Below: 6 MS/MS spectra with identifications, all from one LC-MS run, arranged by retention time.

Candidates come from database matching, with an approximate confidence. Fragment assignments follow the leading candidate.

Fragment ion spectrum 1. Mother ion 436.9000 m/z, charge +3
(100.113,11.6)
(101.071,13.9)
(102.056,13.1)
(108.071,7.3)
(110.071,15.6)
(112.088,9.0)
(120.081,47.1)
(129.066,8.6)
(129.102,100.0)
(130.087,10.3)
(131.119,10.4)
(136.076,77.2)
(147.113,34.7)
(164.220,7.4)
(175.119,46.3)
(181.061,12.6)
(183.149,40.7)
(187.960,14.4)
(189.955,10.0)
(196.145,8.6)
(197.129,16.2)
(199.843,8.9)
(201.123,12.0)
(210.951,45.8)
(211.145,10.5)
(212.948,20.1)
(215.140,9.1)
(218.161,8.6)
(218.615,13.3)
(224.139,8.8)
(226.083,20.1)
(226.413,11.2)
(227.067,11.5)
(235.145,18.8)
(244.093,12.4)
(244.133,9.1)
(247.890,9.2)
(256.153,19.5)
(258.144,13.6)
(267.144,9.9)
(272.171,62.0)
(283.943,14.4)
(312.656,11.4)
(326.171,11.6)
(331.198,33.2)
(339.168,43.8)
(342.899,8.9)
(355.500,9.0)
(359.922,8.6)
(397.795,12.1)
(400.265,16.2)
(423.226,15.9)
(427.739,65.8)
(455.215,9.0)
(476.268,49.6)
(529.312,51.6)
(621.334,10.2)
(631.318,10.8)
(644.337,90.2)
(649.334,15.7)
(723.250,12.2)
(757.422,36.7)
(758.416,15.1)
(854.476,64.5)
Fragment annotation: 175.119: y1, 272.171: y2, 400.265: y3, 529.312: y4, 644.337: y5, 757.422: y6, 854.476: y7, 427.739: y7^2, 476.268: y8^2, 244.093: b2, 256.153: y4-H2O^2, 226.083: b2-H2O, 227.067: b2-NH3, 339.168: b3-H2O, 101.071: a1, 183.149: internal-LP-CO, 211.145: internal-LP, 258.144: internal-EK, 326.171: internal-DLP, 423.226: internal-DLPP, 455.215: internal-PLDE, 102.056: E immonium, 112.088: R-NH3 immonium
Candidate peptides:
1. QDLPPLDEKPR selected as M+1: 90%

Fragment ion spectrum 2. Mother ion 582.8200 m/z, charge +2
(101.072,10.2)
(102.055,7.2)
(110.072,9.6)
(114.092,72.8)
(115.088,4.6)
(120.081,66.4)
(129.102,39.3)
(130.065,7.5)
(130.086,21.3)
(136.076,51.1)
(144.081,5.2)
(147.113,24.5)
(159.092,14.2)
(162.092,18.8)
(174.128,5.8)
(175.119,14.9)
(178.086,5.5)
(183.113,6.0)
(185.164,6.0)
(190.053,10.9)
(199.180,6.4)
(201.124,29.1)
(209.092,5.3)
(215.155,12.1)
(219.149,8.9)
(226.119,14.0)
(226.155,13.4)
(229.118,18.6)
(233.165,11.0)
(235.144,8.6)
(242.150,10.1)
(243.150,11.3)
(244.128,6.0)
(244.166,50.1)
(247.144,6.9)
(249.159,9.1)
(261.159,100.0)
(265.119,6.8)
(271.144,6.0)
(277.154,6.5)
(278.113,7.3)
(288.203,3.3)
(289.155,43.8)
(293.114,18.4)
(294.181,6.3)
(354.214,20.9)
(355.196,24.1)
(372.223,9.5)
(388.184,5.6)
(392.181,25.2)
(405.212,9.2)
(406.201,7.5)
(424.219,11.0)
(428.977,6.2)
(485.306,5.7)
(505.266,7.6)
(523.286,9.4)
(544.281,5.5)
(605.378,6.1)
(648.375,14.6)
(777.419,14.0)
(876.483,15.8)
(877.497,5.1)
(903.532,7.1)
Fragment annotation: 147.113: y1, 244.166: y2, 372.223: y3, 485.306: y4, 648.375: y5, 777.419: y6, 876.483: y7, 289.155: b2, 129.102: y1-H2O, 130.086: y1-NH3, 226.155: y2-H2O, 354.214: y3-H2O, 355.196: y3-NH3, 271.144: b2-H2O, 114.092: a1, 261.159: a2, 201.124: internal-VE-CO, 219.149: internal-FV-CO, 226.119: internal-QP, 229.118: internal-VE, 242.150: internal-IQ, 247.144: internal-FV, 249.159: internal-YI-CO, 265.119: internal-EY-CO, 277.154: internal-YI, 293.114: internal-EY, 388.184: internal-EYI-H2O, 392.181: internal-VEY, 405.212: internal-YIQ, 406.201: internal-EYI, 505.266: internal-VEYI, 101.072: Q immonium, 102.055: E immonium, 120.081: F immonium, 136.076: Y immonium
Candidate peptides:
1. (ac)-VFVEYIQPK: 99%

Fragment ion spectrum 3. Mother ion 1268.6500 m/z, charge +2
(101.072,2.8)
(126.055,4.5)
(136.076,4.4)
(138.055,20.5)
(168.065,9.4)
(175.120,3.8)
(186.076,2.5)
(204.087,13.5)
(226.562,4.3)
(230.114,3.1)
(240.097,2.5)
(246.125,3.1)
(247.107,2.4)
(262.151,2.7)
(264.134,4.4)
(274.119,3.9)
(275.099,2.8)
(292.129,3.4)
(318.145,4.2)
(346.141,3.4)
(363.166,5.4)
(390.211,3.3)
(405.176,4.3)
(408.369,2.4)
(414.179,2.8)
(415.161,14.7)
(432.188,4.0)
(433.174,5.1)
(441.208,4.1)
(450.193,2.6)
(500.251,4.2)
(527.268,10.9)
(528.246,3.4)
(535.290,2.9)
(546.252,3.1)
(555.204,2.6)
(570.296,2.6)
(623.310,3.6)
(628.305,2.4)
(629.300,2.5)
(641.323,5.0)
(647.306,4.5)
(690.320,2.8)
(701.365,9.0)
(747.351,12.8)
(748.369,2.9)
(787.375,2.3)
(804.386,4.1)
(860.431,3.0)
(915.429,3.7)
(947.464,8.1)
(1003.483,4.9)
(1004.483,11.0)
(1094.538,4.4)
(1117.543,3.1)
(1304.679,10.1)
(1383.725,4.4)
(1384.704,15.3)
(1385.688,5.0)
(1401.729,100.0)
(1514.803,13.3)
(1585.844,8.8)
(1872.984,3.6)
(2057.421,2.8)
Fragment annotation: 175.120: y1, 262.151: y2, 390.211: y3, 527.268: y4, 690.320: y5, 747.351: y6, 860.431: y7, 947.464: y8, 1094.538: y9, 1304.679: y11, 1401.729: y12, 701.365: y12^2, 1514.803: y13, 1585.844: y14, 292.129: b2, 363.166: b3, 450.193: b4, 1383.725: y12-H2O, 1384.704: y12-NH3, 274.119: b2-H2O, 275.099: b2-NH3, 346.141: b3-NH3, 432.188: b4-H2O, 433.174: b4-NH3, 546.252: b5-NH3, 647.306: b6-NH3, 804.386: b8-H2O, 1003.483: b10-H2O, 1004.483: b10-NH3, 1117.543: b11-NH3, 101.072: a1, 264.134: a2, 230.114: internal-TQ, 136.076: Y immonium
Candidate peptides:
1. QYASLTGTQALPPLFSLGYHQSR selected as M+1: 85%
2. none of these: 15%

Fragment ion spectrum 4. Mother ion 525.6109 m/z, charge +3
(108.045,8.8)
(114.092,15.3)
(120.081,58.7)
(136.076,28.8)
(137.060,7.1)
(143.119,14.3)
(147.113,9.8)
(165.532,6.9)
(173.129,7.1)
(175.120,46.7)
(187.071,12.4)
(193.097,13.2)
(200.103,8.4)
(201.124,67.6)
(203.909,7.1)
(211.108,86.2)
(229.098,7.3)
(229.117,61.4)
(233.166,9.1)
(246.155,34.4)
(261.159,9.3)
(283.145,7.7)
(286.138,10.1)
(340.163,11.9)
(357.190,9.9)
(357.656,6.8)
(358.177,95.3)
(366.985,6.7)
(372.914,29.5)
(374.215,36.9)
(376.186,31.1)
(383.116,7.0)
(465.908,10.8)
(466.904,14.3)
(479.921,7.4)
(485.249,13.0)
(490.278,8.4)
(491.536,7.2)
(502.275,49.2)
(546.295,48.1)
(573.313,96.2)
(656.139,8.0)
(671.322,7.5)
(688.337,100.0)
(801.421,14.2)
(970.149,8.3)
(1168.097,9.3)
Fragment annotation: 175.120: y1, 246.155: y2, 374.215: y3, 502.275: y4, 573.313: y5, 688.337: y6, 801.421: y7, 229.117: b2, 376.186: b3, 546.295: b5, 357.190: y3-NH3, 485.249: y4-NH3, 671.322: y6-NH3, 211.108: b2-H2O, 358.177: b3-H2O, 114.092: a1, 201.124: a2, 187.071: internal-DA, 200.103: internal-AQ, 233.166: internal-FL-CO, 261.159: internal-FL, 286.138: internal-GLD, 120.081: F immonium
Candidate peptides:
1. (ac)-VSFLGLDLDAQQAR: 99%

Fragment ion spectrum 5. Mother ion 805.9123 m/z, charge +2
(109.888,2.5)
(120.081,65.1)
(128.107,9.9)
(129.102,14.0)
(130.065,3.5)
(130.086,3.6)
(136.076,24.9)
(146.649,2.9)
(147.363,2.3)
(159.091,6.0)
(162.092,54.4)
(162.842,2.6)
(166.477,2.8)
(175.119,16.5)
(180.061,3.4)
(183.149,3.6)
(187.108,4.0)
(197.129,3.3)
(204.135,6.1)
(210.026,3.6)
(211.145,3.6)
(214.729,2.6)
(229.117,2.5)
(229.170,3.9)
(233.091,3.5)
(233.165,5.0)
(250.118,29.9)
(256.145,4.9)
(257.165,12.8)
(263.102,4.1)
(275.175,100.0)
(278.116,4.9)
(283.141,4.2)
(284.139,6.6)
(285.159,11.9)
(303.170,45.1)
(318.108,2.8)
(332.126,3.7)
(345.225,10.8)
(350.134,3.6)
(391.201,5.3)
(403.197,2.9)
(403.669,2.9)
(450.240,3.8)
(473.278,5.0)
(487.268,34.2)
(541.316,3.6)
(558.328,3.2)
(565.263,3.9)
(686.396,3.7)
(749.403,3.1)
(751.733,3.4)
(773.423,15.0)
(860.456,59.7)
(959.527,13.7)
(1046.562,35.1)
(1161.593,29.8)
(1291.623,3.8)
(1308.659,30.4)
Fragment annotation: 175.119: y1, 345.225: y3, 558.328: y5, 686.396: y6, 773.423: y7, 860.456: y8, 959.527: y9, 1046.562: y10, 1161.593: y11, 1308.659: y12, 303.170: b2, 450.240: b3, 565.263: b4, 541.316: y5-NH3, 1291.623: y12-NH3, 285.159: b2-H2O, 162.092: a1, 275.175: a2, 187.108: internal-SV, 263.102: internal-FD, 332.126: internal-FDS-H2O, 350.134: internal-FDS, 120.081: F immonium
Candidate peptides:
1. (ac)-FLFDSVSSQNVGLR: 99%

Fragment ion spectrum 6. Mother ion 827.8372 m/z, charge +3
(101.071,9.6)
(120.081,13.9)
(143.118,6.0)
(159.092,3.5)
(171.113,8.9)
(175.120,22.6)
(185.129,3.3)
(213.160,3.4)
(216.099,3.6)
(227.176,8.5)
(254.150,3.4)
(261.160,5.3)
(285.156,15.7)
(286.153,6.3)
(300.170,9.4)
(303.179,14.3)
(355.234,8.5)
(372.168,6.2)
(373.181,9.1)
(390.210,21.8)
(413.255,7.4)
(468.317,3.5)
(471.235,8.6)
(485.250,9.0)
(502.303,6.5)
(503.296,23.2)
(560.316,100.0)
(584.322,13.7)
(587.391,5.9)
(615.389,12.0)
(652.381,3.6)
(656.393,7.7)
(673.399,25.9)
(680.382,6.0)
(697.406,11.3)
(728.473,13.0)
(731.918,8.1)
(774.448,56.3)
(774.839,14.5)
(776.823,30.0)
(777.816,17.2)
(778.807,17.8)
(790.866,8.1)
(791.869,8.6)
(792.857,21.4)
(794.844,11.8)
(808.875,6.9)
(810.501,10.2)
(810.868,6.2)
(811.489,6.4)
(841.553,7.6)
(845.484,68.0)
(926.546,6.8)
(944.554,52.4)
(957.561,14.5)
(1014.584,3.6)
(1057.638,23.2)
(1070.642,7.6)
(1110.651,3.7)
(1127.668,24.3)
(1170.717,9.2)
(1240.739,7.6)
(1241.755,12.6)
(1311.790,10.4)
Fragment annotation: 175.120: y1, 303.179: y2, 390.210: y3, 503.296: y4, 560.316: y5, 673.399: y6, 774.448: y7, 845.484: y8, 944.554: y9, 1057.638: y10, 1170.717: y11, 1241.755: y12, 285.156: b3, 471.235: b4, 584.322: b5, 697.406: b6, 810.501: b7, 957.561: b8, 1070.642: b9, 1127.668: b10, 1240.739: b11, 1311.790: b12, 286.153: y2-NH3, 373.181: y3-NH3, 926.546: y9-H2O, 680.382: b6-NH3, 1110.651: b10-NH3, 143.118: internal-LG-CO, 171.113: internal-LG, 185.129: internal-IA, 213.160: internal-LV, 216.099: internal-SQ, 227.176: internal-LL, 261.160: internal-LF, 300.170: internal-WL, 355.234: internal-LGIA, 372.168: internal-GQW, 413.255: internal-WLL, 485.250: internal-GQWL, 101.071: Q immonium, 120.081: F immonium, 159.092: W immonium
Candidate peptides:
1. VGQWLLLFLGIALLVATLGLSQR: 99%

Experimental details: Sampled organism(s): Homo sapiens. Sample conditions: material: ejaculated spermatozoa. Digested with trypsin. Fragmentation technique: HCD.